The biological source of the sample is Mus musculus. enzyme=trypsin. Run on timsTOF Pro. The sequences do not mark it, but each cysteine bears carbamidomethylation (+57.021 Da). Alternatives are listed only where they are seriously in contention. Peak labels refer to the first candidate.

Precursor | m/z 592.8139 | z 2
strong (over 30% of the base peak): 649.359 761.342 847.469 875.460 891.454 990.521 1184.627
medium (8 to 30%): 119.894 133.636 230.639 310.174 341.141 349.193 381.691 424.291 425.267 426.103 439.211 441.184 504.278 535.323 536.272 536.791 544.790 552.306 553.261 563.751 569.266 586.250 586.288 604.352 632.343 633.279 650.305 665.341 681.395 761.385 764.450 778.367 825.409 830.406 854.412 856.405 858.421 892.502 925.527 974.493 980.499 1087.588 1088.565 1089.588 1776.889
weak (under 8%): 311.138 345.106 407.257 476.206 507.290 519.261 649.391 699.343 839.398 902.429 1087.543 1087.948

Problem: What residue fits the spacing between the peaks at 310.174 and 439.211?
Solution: The separation is 129.037, consistent with glutamate (E) at residue mass 129.043.

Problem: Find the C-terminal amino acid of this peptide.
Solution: The residue is lysine (K).

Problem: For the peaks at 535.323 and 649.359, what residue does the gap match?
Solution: That is a gap of 114.036, so it matches asparagine (N) (residue mass 114.043).

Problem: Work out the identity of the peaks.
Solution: y2 +YK 310.174, y3 +E 439.211, y4 +P 536.272, y5 +N 650.305, y6 +Q 778.367, y7 +I 891.454, y8 +V 990.521, y9 +P 1087.588, b5 535.323, b6 +N 649.359, b8 +PE 875.460, y5-NH3 633.279, y6-NH3 761.342, b6-NH3 632.343, b8-NH3 858.421, a8 847.469, p 1184.627, NPE internal 341.141

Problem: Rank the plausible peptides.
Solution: PPVIQNPEYK
Confidence: 0.99

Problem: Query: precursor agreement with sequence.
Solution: Calculated m/z: 592.8191; error: -8.8 ppm.

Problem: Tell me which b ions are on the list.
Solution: b5, b6 and b8.

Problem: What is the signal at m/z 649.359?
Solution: m/z 649.359 = b6; the first 6 residues (PPVIQN), charge 1+.